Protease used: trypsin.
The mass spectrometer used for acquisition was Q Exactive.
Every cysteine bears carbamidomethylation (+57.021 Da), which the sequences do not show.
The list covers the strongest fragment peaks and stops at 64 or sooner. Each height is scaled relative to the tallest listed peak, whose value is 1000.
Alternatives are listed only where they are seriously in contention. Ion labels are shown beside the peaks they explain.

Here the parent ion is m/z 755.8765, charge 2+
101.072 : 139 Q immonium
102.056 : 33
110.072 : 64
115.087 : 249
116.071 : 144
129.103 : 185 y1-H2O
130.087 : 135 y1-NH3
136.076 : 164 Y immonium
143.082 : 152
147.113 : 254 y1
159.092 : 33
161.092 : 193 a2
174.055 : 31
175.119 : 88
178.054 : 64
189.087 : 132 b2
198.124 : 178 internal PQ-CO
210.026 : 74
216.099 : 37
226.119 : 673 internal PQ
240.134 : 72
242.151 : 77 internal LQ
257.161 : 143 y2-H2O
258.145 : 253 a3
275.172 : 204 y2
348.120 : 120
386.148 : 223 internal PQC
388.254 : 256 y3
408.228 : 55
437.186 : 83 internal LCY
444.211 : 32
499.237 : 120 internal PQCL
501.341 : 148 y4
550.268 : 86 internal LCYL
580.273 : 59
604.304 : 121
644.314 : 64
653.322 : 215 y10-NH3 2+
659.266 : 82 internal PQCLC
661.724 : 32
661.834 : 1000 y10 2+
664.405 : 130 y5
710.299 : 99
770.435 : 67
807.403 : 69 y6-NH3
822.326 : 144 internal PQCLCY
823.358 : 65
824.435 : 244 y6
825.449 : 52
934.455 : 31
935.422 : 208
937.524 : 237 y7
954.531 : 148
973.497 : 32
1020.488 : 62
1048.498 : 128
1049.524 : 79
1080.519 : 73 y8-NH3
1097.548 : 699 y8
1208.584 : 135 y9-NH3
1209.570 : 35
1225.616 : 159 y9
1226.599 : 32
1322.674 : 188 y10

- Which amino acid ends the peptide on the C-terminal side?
  Residue: lysine (K).

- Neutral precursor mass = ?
  The neutral mass is 1509.738 Da, from (m/z − 1.00728) × 2.

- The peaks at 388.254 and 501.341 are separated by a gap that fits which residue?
  They sit 113.087 apart, and that matches leucine or isoleucine (L/I) (residue mass 113.084).

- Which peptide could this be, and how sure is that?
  {"STPQCLCYLLQK": "99%"}

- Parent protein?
  Putative bifunctional inhibitor/plant lipid transfer protein/seed storage helical (RchiOBHm_Chr5g0049721, A0A2P6QEX3, Rosa chinensis), residues 78 to 89.

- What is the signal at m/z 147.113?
  The ion y1 gives the peak at m/z 147.113; it corresponds to the last residue (K), charge 1+.

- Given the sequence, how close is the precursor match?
  The m/z calculates to 755.8733, so the error is +4.3 ppm.

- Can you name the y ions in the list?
  y1, y2, y3, y4, y5, y6, y7, y8, y9 and y10.